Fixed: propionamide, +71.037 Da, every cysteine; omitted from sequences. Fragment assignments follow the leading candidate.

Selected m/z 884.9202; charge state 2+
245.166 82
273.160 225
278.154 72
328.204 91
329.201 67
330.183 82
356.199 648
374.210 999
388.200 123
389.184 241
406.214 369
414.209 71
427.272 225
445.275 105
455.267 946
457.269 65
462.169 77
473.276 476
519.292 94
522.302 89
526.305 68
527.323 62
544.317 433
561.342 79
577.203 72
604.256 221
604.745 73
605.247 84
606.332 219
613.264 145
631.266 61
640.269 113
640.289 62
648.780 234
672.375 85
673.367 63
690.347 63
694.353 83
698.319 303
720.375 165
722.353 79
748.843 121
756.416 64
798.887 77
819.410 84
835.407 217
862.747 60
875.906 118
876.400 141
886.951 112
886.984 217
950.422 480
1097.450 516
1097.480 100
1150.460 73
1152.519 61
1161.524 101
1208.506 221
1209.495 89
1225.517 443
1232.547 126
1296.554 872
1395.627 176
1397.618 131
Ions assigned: y2 (278.15) | y3 (406.21) | y4 (519.29) | y5 (606.33) | y6 (720.38) | y7 (835.41) | y8 (950.42) | b7 (819.41) | y3-H2O (388.20) | y3-NH3 (389.18) | b11-H2O (1232.55) | precursor-H2O^2 (875.91) | precursor-NH3^2 (876.40)
Peptide call: (+27.99)-IFTVAQMDDNSIQMK
ID confidence: favoured
Other possibilities: IFT(+27.99)VAQMDDNSIQMK [outside chance]

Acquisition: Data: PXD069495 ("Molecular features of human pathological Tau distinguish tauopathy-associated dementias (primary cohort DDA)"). The specimen is from Homo sapiens. The proteins underwent trypsin digestion. For these measurements the instrument was timsTOF Pro.